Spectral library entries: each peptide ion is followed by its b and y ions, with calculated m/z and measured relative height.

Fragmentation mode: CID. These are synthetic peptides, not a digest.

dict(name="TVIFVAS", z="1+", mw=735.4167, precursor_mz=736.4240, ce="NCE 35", peaks=[(314.207,5,"b(3)"),(423.224,8,"y(4)"),(461.276,22,"b(4)"),(536.308,11,"y(5)"),(560.344,94,"b(5)"),(631.381,100,"b(6)"),(635.376,1,"y(6)")])

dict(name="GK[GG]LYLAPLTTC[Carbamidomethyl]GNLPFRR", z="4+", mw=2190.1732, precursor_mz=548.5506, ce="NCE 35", peaks=[(380.721,14,"b(6)++"),(407.877,1,"y(10)+++"),(429.248,3,"b(7)++"),(430.248,1,"y(7)++"),(478.288,100,"y(3)"),(485.790,4,"b(8)++"),(501.601,6,"y(13)+++"),(510.264,3,"y(8)++"),(536.313,4,"b(9)++"),(560.788,4,"y(9)++"),(611.311,9,"y(10)++"),(667.854,4,"y(11)++"),(689.398,3,"b(5)"),(716.380,23,"y(12)++"),(752.385,2,"b(13)++"),(760.435,21,"b(6)")])

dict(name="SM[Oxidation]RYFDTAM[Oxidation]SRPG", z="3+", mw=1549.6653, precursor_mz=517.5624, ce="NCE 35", peaks=[(173.092,14,"y(2)"),(235.075,3,"b(2)"),(277.623,3,"b(4)++"),(282.134,15,"y(5)++"),(317.652,16,"y(6)++"),(329.193,9,"y(3)"),(351.157,6,"b(5)++"),(368.176,15,"y(7)++"),(391.176,6,"b(3)"),(408.671,14,"b(6)++"),(416.225,49,"y(4)"),(425.690,9,"y(8)++"),(459.195,31,"b(7)++"),(494.713,94,"b(8)++"),(499.224,45,"y(9)++"),(554.239,7,"b(4)"),(563.261,100,"y(5)"),(568.231,27,"b(9)++"),(580.756,3,"y(10)++"),(611.747,4,"b(10)++"),(634.298,19,"y(6)"),(658.806,9,"y(11)++"),(689.798,98,"b(11)++"),(701.308,10,"b(5)"),(732.324,2,"y(12)++"),(735.345,7,"y(7)"),(738.324,2,"b(12)++"),(816.334,13,"b(6)"),(850.372,4,"y(8)"),(917.382,7,"b(7)"),(988.419,3,"b(8)")])

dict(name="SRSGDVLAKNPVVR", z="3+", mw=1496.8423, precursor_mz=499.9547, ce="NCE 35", peaks=[(175.119,5,"y(1)"),(235.658,4,"y(4)++"),(244.140,3,"b(2)"),(274.187,3,"y(2)"),(292.679,7,"y(5)++"),(301.648,1,"b(6)++"),(356.727,17,"y(6)++"),(358.190,3,"b(7)++"),(373.256,4,"y(3)"),(388.194,2,"b(4)"),(392.245,21,"y(7)++"),(393.709,3,"b(8)++"),(448.787,13,"y(8)++"),(457.756,4,"b(9)++"),(470.309,95,"y(4)"),(503.221,5,"b(5)"),(514.778,37,"b(10)++"),(584.352,100,"y(5)"),(602.289,28,"b(6)"),(612.838,3,"b(12)++"),(627.862,7,"y(12)++"),(662.373,8,"b(13)++"),(712.446,23,"y(6)"),(715.373,36,"b(7)"),(783.484,24,"y(7)"),(786.410,59,"b(8)"),(896.568,1,"y(8)"),(914.505,14,"b(9)")])

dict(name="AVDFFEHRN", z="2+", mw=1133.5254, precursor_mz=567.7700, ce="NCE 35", peaks=[(171.113,4,"b(2)"),(286.140,24,"b(3)"),(289.162,12,"y(2)"),(351.670,6,"y(5)++"),(425.204,57,"y(6)++"),(426.221,41,"y(3)"),(433.208,7,"b(4)"),(482.717,100,"y(7)++"),(501.743,65,"b(8)++"),(532.251,20,"y(8)++"),(555.263,32,"y(4)"),(580.277,4,"b(5)"),(702.332,49,"y(5)"),(709.319,6,"b(6)"),(846.378,11,"b(7)"),(849.400,20,"y(6)"),(964.427,36,"y(7)"),(1002.479,3,"b(8)")])

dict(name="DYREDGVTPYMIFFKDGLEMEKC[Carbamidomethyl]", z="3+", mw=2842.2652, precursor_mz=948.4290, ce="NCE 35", peaks=[(307.143,12,"y(2)"),(436.186,6,"y(3)"),(555.252,6,"y(9)++"),(564.241,19,"b(4)"),(567.227,19,"y(4)"),(598.765,12,"b(10)++"),(628.786,6,"y(10)++"),(664.285,31,"b(11)++"),(679.268,50,"b(5)"),(696.269,19,"y(5)"),(702.320,19,"y(11)++"),(720.827,19,"b(12)++"),(736.290,12,"b(6)"),(758.862,6,"y(12)++"),(794.361,12,"b(13)++"),(809.353,12,"y(6)"),(835.358,50,"b(7)"),(866.375,56,"y(7)"),(867.895,31,"b(14)++"),(905.914,25,"y(14)++"),(931.943,37,"b(15)++"),(936.406,50,"b(8)"),(954.441,6,"y(15)++"),(981.402,62,"y(8)"),(989.456,81,"b(16)++"),(1004.964,6,"y(16)++"),(1017.967,12,"b(17)++"),(1054.499,12,"y(17)++"),(1074.509,25,"b(18)++"),(1083.009,31,"y(18)++"),(1109.497,44,"y(9)"),(1139.030,44,"b(19)++"),(1140.523,25,"y(19)++"),(1196.522,37,"b(10)"),(1205.044,25,"y(20)++"),(1256.565,37,"y(10)"),(1269.072,100,"b(21)++"),(1327.562,50,"b(11)"),(1333.119,69,"b(22)++"),(1403.633,37,"y(11)"),(1440.646,62,"b(12)"),(1516.717,12,"y(12)"),(1587.715,25,"b(13)"),(1734.783,19,"b(14)")])

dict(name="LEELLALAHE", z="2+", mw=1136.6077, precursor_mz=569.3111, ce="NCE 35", peaks=[(243.134,31,"b(2)"),(285.119,18,"y(2)"),(356.156,34,"y(3)"),(372.177,20,"b(3)"),(448.248,3,"y(8)++"),(469.241,58,"y(4)"),(485.261,33,"b(4)"),(495.785,41,"b(9)++"),(512.769,2,"y(9)++"),(540.278,100,"y(5)"),(598.345,37,"b(5)"),(653.362,54,"y(6)"),(669.382,40,"b(6)"),(766.446,27,"y(7)"),(782.466,30,"b(7)"),(853.503,16,"b(8)"),(895.488,74,"y(8)"),(990.562,16,"b(9)"),(1024.531,3,"y(9)")])

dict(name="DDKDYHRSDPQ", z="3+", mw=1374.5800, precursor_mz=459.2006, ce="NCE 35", peaks=[(147.076,6,"y(1)"),(231.061,2,"b(2)"),(244.129,48,"y(2)"),(359.156,5,"y(3)"),(370.178,2,"y(6)++"),(387.656,5,"b(6)++"),(446.188,5,"y(4)"),(451.709,46,"y(7)++"),(474.183,31,"b(4)"),(509.223,12,"y(8)++"),(566.736,100,"b(9)++"),(573.270,6,"y(9)++"),(602.289,13,"y(5)"),(615.263,31,"b(10)++"),(630.784,4,"y(10)++"),(637.246,1,"b(5)"),(739.348,1,"y(6)"),(774.305,1,"b(6)")])

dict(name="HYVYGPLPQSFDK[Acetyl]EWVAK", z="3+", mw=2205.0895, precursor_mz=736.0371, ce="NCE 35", peaks=[(218.150,2,"y(2)"),(301.130,1,"b(2)"),(317.218,5,"y(3)"),(359.171,4,"b(6)++"),(400.198,2,"b(3)"),(401.727,2,"y(6)++"),(415.713,2,"b(7)++"),(459.240,1,"y(7)++"),(503.298,11,"y(4)"),(528.269,4,"b(9)++"),(532.774,4,"y(8)++"),(563.261,6,"b(4)"),(571.785,5,"b(10)++"),(576.290,7,"y(9)++"),(620.283,6,"b(5)"),(632.340,5,"y(5)"),(640.320,1,"y(10)++"),(645.319,8,"b(11)++"),(688.846,100,"y(11)++"),(702.833,4,"b(12)++"),(717.336,4,"b(6)"),(787.886,8,"b(13)++"),(802.446,4,"y(6)"),(822.425,2,"y(14)++"),(830.420,59,"b(7)"),(852.407,21,"b(14)++"),(903.957,4,"y(15)++"),(917.473,12,"y(7)"),(927.472,1,"b(8)"),(945.446,20,"b(15)++"),(994.981,42,"b(16)++"),(1030.499,30,"b(17)++"),(1055.531,6,"b(9)"),(1064.541,7,"y(8)"),(1142.563,1,"b(10)"),(1151.573,8,"y(9)"),(1376.684,2,"y(11)")])

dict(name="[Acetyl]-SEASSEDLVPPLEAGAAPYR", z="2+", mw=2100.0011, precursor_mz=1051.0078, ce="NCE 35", peaks=[(435.235,5,"y(3)"),(506.272,2,"y(4)"),(633.236,1,"b(6)"),(634.331,1,"y(6)"),(705.368,2,"y(7)"),(748.263,6,"b(7)"),(834.410,3,"y(8)"),(842.931,1,"y(16)++"),(861.347,21,"b(8)"),(960.416,50,"b(9)"),(1141.600,100,"y(11)"),(1240.668,3,"y(12)"),(1595.744,1,"b(16)"),(1666.781,3,"b(17)")])

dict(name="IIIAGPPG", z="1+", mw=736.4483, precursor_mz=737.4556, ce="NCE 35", peaks=[(227.175,1,"b(2)"),(270.145,100,"y(3)"),(327.166,28,"y(4)"),(340.259,3,"b(3)"),(398.203,19,"y(5)"),(411.297,4,"b(4)"),(468.318,6,"b(5)"),(511.287,21,"y(6)"),(565.371,21,"b(6)"),(624.372,2,"y(7)"),(662.424,7,"b(7)")])

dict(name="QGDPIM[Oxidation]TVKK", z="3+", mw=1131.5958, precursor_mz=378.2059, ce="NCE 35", peaks=[(147.113,2,"y(1)"),(186.087,4,"b(2)"),(301.114,18,"b(3)"),(311.683,5,"y(5)++"),(368.225,4,"y(6)++"),(398.167,4,"b(4)"),(416.752,91,"y(7)++"),(474.265,15,"y(8)++"),(475.324,5,"y(4)"),(493.752,7,"b(9)++"),(502.776,100,"y(9)++"),(511.251,7,"b(5)"),(622.359,5,"y(5)"),(658.286,4,"b(6)")])

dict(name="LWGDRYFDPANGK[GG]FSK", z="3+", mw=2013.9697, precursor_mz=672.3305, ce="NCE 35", peaks=[(234.145,2,"y(2)"),(300.171,16,"b(2)"),(314.664,1,"b(5)++"),(340.690,1,"y(5)++"),(357.192,2,"b(3)"),(381.213,4,"y(3)"),(396.195,1,"b(6)++"),(397.711,5,"y(6)++"),(469.730,3,"b(7)++"),(472.219,5,"b(4)"),(481.756,100,"y(8)++"),(527.243,20,"b(8)++"),(539.270,7,"y(9)++"),(575.769,5,"b(9)++"),(611.288,23,"b(10)++"),(612.804,5,"y(10)++"),(623.351,7,"y(4)"),(628.320,7,"b(5)"),(680.373,11,"y(5)"),(696.820,2,"b(12)++"),(772.386,7,"y(12)++"),(791.383,4,"b(6)"),(794.416,30,"y(6)"),(817.889,3,"b(13)++"),(829.900,4,"y(13)++"),(858.410,60,"y(14)++"),(865.453,6,"y(7)"),(891.423,5,"b(14)++"),(934.939,6,"b(15)++"),(938.452,6,"b(7)"),(951.450,26,"y(15)++"),(962.505,18,"y(8)"),(1053.479,37,"b(8)"),(1077.532,3,"y(9)"),(1221.569,2,"b(10)")])